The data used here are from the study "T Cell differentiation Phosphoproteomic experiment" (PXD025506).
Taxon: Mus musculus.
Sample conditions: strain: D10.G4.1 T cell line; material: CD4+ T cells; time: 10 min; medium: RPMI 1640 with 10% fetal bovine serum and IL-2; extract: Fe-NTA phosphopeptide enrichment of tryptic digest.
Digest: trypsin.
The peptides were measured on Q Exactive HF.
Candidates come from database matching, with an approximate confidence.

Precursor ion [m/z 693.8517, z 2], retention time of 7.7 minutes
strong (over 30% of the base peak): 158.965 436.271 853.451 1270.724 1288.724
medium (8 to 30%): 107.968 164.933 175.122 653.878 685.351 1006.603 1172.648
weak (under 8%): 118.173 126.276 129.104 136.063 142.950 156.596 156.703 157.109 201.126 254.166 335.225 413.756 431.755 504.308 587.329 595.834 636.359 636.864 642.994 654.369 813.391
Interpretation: RPVT[Phospho]PPSQTPAR
Certainty: high, 90%
Also possible: none close
Mass error: +5.2 ppm | Share of listed intensity explained: 26% | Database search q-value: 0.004 | From protein: U5 small nuclear ribonucleoprotein TSSC4 (Tssc4, Q9JHE7) | Residues: 121-132 | Species: Mus musculus | Measured neutral mass: 1385.689 Da
Fragment matches: 157.109 is y1-H2O+, 175.122 is y1+, 254.166 is b2+, 335.225 is b3-H2O+, 436.271 is b4-H3PO4+, 853.451 is y8+